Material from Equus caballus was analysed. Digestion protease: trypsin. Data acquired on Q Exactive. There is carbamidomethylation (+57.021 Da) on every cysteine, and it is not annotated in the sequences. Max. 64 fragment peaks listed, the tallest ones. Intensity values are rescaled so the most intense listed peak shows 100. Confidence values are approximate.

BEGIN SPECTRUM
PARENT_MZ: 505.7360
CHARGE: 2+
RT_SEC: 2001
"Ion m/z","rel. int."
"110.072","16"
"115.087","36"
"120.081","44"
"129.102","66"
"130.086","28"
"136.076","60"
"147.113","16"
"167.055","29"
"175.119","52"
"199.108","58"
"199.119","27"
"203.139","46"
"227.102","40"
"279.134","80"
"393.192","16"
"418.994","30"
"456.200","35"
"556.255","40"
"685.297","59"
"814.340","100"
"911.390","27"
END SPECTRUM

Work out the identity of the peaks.
175.12: y1, 393.19: y3, 556.26: y4, 685.30: y5, 814.34: y6, 911.39: y7, 456.20: y7^2+, 199.11: int(PE-CO), 227.10: int(PE), 136.08: Imm-Y

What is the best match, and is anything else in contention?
{"VPEEYSMR": 0.99}

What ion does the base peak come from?
m/z 814.340 is due to y6, that is, the last 6 residues (EEYSMR), charge 1+.

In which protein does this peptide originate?
Alpha-2-macroglobulin (A2M, F6RI47), residues 1310 to 1317.

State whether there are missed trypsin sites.
Missed sites: 0.

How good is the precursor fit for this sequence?
The error is +3.5 ppm relative to the theoretical m/z of 505.7342.